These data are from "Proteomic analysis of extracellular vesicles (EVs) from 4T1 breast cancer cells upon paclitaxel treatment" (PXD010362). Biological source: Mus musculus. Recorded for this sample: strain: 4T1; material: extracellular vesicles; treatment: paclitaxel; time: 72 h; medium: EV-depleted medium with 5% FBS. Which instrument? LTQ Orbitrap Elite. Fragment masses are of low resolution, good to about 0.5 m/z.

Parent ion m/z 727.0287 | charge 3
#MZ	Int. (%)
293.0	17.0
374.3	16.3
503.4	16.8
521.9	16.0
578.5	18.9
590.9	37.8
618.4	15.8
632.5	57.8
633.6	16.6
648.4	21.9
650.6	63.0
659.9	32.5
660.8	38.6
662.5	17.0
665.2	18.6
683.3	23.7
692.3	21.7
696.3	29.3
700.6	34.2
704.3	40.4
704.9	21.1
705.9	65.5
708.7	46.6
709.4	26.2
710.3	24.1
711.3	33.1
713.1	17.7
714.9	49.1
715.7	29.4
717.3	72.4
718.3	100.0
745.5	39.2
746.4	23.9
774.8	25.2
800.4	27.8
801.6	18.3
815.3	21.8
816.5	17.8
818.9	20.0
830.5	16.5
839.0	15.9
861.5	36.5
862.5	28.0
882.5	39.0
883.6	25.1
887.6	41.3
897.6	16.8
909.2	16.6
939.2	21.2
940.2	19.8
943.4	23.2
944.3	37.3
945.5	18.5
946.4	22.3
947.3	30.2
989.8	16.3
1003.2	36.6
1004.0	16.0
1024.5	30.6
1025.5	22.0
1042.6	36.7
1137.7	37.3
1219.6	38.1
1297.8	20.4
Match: RQNVAYEYLC[+57.0215]HLEEAKR
Certainty: 99%
Elemental formula: C94H147N29O29S
Precursor mass error: +0.1 ppm
Intensity explained: 36%
Neutral mass: 2178.064 Da
Ions assigned: {"374.3": "y3", "503.4": "y4", "632.5": "y5", "745.5": "y6", "882.5": "y7", "1042.6": "y8", "521.9": "y8 2+", "578.5": "y9 2+", "659.9": "y10 2+", "861.5": "b7", "1024.5": "b8", "1137.7": "b9", "1297.8": "b10", "718.3": "b11 2+", "774.8": "b12 2+", "839.0": "b13 2+", "1003.2": "b16 2+", "939.2": "b15 2+ or y15-H2O 2+", "633.6": "y5 isotope", "746.4": "y6 isotope", "883.6": "y7 isotope", "1025.5": "b8 isotope"}